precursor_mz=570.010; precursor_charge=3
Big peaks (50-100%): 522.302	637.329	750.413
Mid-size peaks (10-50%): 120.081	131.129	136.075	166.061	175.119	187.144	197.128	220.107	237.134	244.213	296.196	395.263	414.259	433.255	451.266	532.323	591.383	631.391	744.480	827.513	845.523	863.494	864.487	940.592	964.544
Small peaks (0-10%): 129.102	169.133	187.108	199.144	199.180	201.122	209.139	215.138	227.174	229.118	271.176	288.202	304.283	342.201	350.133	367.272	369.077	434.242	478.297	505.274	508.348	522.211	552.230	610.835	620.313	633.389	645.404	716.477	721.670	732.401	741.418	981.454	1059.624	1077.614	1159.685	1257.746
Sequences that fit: {"VHPVVVLTILDAYLR": "almost certain, 99%"}
Backbone bonds with an ion: 12 of 14
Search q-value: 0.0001
Protein's organism: Toxoplasma gondii
Precursor neutral mass: 1707.008 Da
Interpreted peaks: y1+ (175.119), y2+ (288.202), y3+ (451.266), y4+ (522.302), y5+ (637.329), y6+ (750.413), y7+ (863.494), y8+ (964.544), b2+ (237.134), b4+ (433.255), b5+ (532.323), b6+ (631.391), b7+ (744.480), b8+ (845.523), b12+ (1257.746), y2-NH3+ (271.176), y3-NH3+ (434.242), y4-NH3+ (505.274), y6-H2O+ (732.401), y9-H2O+ (1059.624), b8-H2O+ (827.513), b8-H2O++ (414.259), b9-H2O+ (940.592), a2+ (209.139), a7+ (716.477), PV-CO internal (169.133), LT-CO internal (187.144), PV internal (197.128), VV internal (199.144), IL-CO internal (199.180), LD-CO internal (201.122), LT internal (215.138), IL internal (227.174), LD internal (229.118), PVV internal (296.196), ILD internal (342.201), DAY internal (350.133), PVVV internal (395.263), PVVVL internal (508.348), Imm-Y (136.075)

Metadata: The origin of the sample is Toxoplasma gondii GT1. The sample: material: tachyzoites. The digestion used trypsin. The instrument used was Q Exactive.